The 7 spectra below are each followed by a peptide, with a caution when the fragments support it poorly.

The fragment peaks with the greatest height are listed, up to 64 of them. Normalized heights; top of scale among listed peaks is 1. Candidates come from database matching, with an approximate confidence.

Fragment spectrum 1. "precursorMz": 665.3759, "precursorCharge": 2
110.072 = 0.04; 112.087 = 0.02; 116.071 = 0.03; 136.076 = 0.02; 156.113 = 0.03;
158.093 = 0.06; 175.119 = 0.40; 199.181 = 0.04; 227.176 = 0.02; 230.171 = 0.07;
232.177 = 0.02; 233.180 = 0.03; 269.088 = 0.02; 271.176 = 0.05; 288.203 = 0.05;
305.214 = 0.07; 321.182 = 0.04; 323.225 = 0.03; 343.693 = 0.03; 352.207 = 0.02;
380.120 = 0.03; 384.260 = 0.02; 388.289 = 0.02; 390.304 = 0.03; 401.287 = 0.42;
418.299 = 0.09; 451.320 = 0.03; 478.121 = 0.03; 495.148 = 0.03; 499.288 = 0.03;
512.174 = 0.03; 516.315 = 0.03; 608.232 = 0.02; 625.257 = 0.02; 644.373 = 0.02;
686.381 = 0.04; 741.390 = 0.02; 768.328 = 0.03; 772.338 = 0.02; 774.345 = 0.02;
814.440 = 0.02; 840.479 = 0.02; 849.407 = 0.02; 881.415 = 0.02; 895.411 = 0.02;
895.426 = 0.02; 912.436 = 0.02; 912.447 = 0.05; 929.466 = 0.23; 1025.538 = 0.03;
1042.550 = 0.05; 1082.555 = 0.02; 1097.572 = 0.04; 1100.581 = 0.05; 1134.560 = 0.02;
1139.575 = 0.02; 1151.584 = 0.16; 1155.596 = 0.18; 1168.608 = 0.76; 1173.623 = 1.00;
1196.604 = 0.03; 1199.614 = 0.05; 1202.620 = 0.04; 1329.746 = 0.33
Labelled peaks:
y(1) +R 175.119
y(2) +I 288.203
y(3) +L 401.287
y(4) +D 516.315
y(5) +Q 644.373
y(8) +D[Dehydrated]GN 912.447
b(1) +[TMTpro]-L 418.299
b(4) +D[Dehydrated]GN 686.381
b(5) +Q 814.440
b(6) +D 929.466
b(7) +L 1042.550
y(1)-NH3 158.093
y(2)-NH3 271.176
y(3)-NH3 384.260
y(4)-NH3 499.288
y(6)-NH3 741.390
y(8)-NH3 895.426
b(6)-NH3 912.436
a(1) 390.304
precursor 1329.746
internal D[Dehydrated]GN 269.088
imm. R-NH3 112.087
intact tag 305.214
Proposed peptides:
1. [TMTpro]-LD[Dehydrated]GNQDLIR: 90%
Modifications: a TMTpro tag on the N-terminus and dehydration on D2; Calculated monoisotopic mass: 1328.7373 Da; Error: -0.0 ppm; Share of listed intensity explained: 40%; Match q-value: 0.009; Organism: Homo sapiens; Measured neutral mass: 1328.737 Da

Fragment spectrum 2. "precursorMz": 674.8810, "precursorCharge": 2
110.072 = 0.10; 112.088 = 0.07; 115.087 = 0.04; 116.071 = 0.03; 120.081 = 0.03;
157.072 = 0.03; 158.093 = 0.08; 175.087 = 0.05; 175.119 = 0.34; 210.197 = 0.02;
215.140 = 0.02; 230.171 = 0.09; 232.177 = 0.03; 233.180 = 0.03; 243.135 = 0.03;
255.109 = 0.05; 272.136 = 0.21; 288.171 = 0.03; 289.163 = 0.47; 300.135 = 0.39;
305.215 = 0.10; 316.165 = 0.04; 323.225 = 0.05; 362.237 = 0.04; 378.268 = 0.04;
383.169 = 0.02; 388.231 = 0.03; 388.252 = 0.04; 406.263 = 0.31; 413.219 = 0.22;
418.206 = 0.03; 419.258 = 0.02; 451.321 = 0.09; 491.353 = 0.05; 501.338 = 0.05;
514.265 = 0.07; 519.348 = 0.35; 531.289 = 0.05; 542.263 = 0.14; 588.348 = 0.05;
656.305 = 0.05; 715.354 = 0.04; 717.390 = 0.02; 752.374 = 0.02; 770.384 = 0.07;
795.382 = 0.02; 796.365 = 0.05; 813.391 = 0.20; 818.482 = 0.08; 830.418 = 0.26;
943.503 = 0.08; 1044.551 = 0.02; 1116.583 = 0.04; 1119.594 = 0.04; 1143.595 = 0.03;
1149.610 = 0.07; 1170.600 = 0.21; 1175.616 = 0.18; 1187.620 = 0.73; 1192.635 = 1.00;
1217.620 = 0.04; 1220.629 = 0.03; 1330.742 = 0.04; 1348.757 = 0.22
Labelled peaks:
y(1) +R 175.119
y(2) +N 289.163
y(3) +E 418.206
y(4) +L 531.289
y(6) +PW[Oxidation] 830.418
y(7) +I 943.503
b(1) +[TMTpro]-T 406.263
b(2) +I 519.348
b(4) +PW[Oxidation] 818.482
y(1)-NH3 158.093
y(2)-NH3 272.136
y(4)-NH3 514.265
y(5)-H2O 715.354
y(6)-NH3 813.391
b(2)-H2O 501.338
a(1) 378.268
a(2) 491.353
precursor 1348.757
internal IPW[Oxidation] 413.219
internal PW[Oxidation]LE 542.263
internal PW[Oxidation]LEN 656.305
imm. R-NH3 112.088
intact tag 305.215
Proposed peptides:
1. [TMTpro]-TIPW[Oxidation]LENR: 60%
2. [TMTpro]-TIP[Oxidation]WLENR: 10%
3. anything else: 30%
The peaks do not settle the modification site.
Measured neutral mass: 1347.747 Da

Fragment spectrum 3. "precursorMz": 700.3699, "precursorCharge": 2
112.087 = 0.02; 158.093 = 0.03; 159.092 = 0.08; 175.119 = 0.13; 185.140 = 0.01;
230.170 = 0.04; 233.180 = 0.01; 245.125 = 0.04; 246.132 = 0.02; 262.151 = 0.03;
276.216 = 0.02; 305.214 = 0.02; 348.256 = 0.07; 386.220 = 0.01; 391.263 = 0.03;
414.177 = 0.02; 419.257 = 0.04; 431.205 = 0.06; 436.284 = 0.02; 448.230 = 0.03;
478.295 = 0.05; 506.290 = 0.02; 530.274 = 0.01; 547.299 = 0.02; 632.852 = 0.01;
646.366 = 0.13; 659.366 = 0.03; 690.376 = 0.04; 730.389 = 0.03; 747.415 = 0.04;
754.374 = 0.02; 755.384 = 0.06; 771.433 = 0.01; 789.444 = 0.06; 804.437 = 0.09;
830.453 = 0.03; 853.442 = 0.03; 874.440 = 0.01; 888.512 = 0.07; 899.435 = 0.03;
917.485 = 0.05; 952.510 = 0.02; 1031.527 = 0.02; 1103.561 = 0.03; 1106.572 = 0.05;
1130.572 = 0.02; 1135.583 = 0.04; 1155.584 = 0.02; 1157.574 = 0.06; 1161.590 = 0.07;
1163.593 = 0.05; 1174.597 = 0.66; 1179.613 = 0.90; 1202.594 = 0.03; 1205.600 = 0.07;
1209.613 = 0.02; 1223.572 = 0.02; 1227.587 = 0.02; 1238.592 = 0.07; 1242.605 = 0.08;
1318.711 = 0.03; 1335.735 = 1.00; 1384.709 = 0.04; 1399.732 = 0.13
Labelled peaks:
y(1) +R 175.119
y(2) +S 262.151
y(3) +W 448.230
y(4) +V 547.299
y(5) +V 646.366
y(6) +T 747.415
b(1) +[TMTpro]-N 419.257
b(2) +S 506.290
b(4) +M[Oxidation]T 754.374
b(5) +V 853.442
b(6) +V 952.510
y(1)-NH3 158.093
y(2)-NH3 245.125
y(3)-NH3 431.205
y(4)-NH3 530.274
y(6)-NH3 730.389
y(7)-CH4SO 830.453
y(8)-CH4SO 917.485
b(4)-CH4SO 690.376
b(5)-CH4SO 789.444
b(6)-CH4SO 888.512
a(1) 391.263
a(2) 478.295
precursor 1399.732
imm. R-NH3 112.087
imm. W 159.092
intact tag 305.214
Proposed peptides:
1. [TMTpro]-NSM[Oxidation]TVVWSR: 99%
Modifications: a TMTpro tag on the N-terminus and oxidation on M3; Calculated monoisotopic mass: 1398.7250 Da; Error: +0.2 ppm; Share of listed intensity explained: 26%; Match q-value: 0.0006; Organism: Homo sapiens; Measured neutral mass: 1398.725 Da

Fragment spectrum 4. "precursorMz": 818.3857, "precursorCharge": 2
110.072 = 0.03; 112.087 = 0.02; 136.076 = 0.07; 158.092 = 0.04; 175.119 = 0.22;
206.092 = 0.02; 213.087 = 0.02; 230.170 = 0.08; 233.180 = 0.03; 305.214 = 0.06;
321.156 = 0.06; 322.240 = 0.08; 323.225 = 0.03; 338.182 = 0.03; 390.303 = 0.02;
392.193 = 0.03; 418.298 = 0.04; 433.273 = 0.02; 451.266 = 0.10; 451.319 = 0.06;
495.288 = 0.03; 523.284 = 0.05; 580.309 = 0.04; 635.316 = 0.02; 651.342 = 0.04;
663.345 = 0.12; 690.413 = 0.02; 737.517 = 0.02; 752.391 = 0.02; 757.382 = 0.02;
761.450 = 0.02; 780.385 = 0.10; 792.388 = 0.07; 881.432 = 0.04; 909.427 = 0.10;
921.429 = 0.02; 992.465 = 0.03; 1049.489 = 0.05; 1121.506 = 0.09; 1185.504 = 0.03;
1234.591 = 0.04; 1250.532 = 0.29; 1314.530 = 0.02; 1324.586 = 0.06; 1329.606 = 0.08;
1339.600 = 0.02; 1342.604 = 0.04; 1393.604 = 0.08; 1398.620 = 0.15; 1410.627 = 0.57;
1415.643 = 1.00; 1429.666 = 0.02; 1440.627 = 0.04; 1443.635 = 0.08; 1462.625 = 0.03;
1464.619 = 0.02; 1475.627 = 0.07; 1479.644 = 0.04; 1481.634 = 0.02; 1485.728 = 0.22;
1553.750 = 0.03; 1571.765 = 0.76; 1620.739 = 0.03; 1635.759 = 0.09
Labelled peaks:
y(1) +R 175.119
y(2) +Y 338.182
y(3) +L 451.266
y(4) +E 580.309
b(1) +[TMTpro]-W[Dioxidation] 523.284
b(2) +Q 651.342
b(3) +E 780.385
b(4) +E 909.427
b(6) +M[Oxidation]E 1185.504
y(1)-NH3 158.092
y(2)-NH3 321.156
y(5)-CH4SO 663.345
y(6)-CH4SO 792.388
y(7)-CH4SO 921.429
y(8)-CH4SO 1049.489
b(5)-CH4SO 992.465
b(6)-CH4SO 1121.506
b(7)-CH4SO 1234.591
b(8)-H2O 1443.635
a(1) 495.288
a(3) 752.391
a(4) 881.432
precursor 1635.759
imm. R-NH3 112.087
imm. Y 136.076
intact tag 305.214
Proposed peptides:
1. [TMTpro]-W[Dioxidation]QEEM[Oxidation]ELYR: 90%
Modifications: a TMTpro tag on the N-terminus, dioxidation on W1 and oxidation on M5; Calculated monoisotopic mass: 1634.7571 Da; Error: -0.2 ppm; Share of listed intensity explained: 28%; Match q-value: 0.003; Organism: Homo sapiens; Measured neutral mass: 1634.757 Da

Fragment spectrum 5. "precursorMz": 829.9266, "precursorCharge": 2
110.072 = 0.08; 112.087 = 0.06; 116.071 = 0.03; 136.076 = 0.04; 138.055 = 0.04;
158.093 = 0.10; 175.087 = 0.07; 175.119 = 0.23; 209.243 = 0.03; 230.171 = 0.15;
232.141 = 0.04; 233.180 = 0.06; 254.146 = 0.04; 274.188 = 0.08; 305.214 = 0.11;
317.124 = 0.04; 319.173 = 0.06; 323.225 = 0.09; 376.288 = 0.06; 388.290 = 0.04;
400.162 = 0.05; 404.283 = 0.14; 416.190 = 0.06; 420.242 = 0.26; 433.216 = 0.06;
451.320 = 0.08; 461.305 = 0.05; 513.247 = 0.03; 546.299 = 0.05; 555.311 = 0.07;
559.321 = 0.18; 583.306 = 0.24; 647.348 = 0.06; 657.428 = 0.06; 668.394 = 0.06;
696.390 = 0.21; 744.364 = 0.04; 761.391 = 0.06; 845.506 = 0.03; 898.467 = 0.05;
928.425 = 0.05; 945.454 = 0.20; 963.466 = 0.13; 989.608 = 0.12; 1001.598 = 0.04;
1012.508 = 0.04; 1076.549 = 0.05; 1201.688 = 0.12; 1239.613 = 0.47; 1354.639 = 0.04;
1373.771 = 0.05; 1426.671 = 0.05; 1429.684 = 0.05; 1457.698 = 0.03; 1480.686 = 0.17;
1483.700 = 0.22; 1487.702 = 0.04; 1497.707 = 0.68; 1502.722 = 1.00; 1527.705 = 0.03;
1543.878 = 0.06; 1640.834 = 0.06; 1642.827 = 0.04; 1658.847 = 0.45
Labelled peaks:
y(1) +R 175.119
y(2) +G 232.141
y(3) +S 319.173
y(4) +N 433.216
y(5) +L 546.299
y(6) +T 647.348
y(7) +N 761.391
y(8) +W[Oxidation] 963.466
y(9) +I 1076.549
y(10) +Y 1239.613
b(1) +[TMTpro]-D 420.242
b(2) +Y 583.306
b(3) +I 696.390
b(4) +W[Oxidation] 898.467
b(5) +N 1012.508
y(1)-NH3 158.093
y(4)-NH3 416.190
y(7)-NH3 744.364
y(8)-H2O 945.454
a(2) 555.311
a(3) 668.394
precursor 1658.847
imm. R-NH3 112.087
imm. Y 136.076
intact tag 305.214
Proposed peptides:
1. [TMTpro]-DYIW[Oxidation]NTLNSGR: 90%
Modifications: a TMTpro tag on the N-terminus and oxidation on W4; Calculated monoisotopic mass: 1657.8385 Da; Error: +0.1 ppm; Share of listed intensity explained: 43%; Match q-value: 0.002; Organism: Homo sapiens; Measured neutral mass: 1657.839 Da

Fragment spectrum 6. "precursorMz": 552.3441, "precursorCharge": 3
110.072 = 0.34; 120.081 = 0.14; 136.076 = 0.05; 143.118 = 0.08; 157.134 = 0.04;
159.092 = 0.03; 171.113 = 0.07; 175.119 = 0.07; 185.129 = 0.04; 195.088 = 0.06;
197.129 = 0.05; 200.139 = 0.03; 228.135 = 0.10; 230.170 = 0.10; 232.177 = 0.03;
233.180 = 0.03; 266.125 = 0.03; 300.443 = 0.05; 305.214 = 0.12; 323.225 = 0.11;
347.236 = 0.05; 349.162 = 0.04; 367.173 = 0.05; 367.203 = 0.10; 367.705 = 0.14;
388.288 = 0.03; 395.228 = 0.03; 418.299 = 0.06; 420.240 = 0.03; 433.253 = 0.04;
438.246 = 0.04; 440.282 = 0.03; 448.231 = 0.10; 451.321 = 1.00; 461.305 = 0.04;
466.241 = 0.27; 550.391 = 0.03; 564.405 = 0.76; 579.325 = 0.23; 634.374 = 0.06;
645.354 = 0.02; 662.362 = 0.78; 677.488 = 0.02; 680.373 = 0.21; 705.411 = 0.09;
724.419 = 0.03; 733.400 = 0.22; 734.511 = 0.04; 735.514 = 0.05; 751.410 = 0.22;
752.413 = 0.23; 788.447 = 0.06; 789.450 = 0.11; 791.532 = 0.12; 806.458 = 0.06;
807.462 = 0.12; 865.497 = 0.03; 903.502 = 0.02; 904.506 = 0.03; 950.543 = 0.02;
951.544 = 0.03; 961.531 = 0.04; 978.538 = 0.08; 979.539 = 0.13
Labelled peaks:
y(1) +K[TMTpro] 451.321
y(2) +L 564.405
y(3) +I 677.488
y(4) +G 734.511
y(5) +G 791.532
b(2) +HG 195.088
b(3) +A 266.125
b(4) +T 367.173
b(5) +V 466.241
b(6) +L 579.325
b(7) +T 680.373
b(8) +A 751.410
b(11) +LGG 978.538
b(4)-H2O 349.162
b(5)-H2O 448.231
b(7)-H2O 662.362
b(8)-H2O 733.400
b(8)-H2O^2 367.203
b(10)-H2O 903.502
a(5) 438.246
a(11) 950.543
internal LG-CO 143.118
internal AL-CO 157.134
internal LG 171.113
internal AL 185.129
internal LGG 228.135
imm. H 110.072
intact tag 305.214
a(11) iso1 951.544
Proposed peptides:
1. HGATVLTALGGILK[TMTpro]: 99%
Modifications: a TMTpro tag on K14; Calculated monoisotopic mass: 1654.0102 Da; Error: +0.1 ppm; Share of listed intensity explained: 70%; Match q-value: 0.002; Organism: Homo sapiens; Measured neutral mass: 1654.010 Da

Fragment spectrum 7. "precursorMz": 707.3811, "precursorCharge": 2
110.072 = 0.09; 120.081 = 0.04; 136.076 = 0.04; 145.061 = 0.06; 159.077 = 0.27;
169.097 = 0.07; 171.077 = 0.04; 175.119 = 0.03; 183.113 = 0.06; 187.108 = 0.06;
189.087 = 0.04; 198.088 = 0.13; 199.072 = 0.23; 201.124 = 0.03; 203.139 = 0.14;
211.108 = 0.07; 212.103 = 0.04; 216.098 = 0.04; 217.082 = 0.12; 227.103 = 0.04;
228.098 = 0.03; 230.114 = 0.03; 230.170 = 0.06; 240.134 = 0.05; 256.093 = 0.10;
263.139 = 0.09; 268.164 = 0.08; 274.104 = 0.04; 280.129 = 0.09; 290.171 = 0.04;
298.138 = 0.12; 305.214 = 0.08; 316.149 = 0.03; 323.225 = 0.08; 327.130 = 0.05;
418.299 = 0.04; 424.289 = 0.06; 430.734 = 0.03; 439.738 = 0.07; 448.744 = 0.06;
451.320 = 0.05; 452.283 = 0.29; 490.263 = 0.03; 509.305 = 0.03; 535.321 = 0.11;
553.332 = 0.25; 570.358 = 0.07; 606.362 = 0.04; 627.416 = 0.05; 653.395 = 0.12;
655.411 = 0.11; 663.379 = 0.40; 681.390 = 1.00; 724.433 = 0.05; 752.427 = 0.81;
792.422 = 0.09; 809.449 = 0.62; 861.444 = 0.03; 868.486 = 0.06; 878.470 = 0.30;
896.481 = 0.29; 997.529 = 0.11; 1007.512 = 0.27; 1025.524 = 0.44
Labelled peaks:
y(2) +AL 203.139
y(3) +S 290.171
b(1) +[TMTpro]-F 452.283
b(2) +T 553.332
b(3) +Q 681.390
b(4) +A 752.427
b(5) +G 809.449
b(6) +S 896.481
b(7) +E 1025.524
b(2)-H2O 535.321
b(3)-H2O 663.379
b(5)-NH3 792.422
b(6)-H2O 878.470
b(7)-H2O 1007.512
a(1) 424.289
a(3) 653.395
a(4) 724.433
a(6) 868.486
a(7) 997.529
internal GS 145.061
internal SA 159.077
internal VS-H2O 169.097
internal VS 187.108
internal SE-CO 189.087
internal AGS-H2O 198.088
internal SE-H2O 199.072
internal TQ-H2O 212.103
internal AGS 216.098
internal SE 217.082
internal TQ 230.114
internal GSE-H2O 256.093
internal GSE 274.104
internal SEV-H2O 298.138
internal SEV 316.149
imm. F 120.081
intact tag 305.214
Proposed peptides:
1. [TMTpro]-FTQAGSEVSAL: 99%
Modifications: a TMTpro tag on the N-terminus; Calculated monoisotopic mass: 1412.7472 Da; Error: +0.3 ppm; Share of listed intensity explained: 82%; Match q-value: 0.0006; Organism: Homo sapiens; Measured neutral mass: 1412.748 Da; Specificity: one end was not made by the enzyme

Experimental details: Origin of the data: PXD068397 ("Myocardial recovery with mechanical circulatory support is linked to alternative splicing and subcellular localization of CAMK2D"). Source species: Homo sapiens. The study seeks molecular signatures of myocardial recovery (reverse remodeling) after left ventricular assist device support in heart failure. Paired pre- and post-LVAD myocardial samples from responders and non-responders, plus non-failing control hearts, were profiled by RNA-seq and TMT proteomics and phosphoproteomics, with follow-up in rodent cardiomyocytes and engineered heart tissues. Protease for the digest: trypsin. The experiment used Q Exactive HF-X as its mass spectrometer. Fragment peaks have been charge-reduced to 1+ wherever their charge could be determined.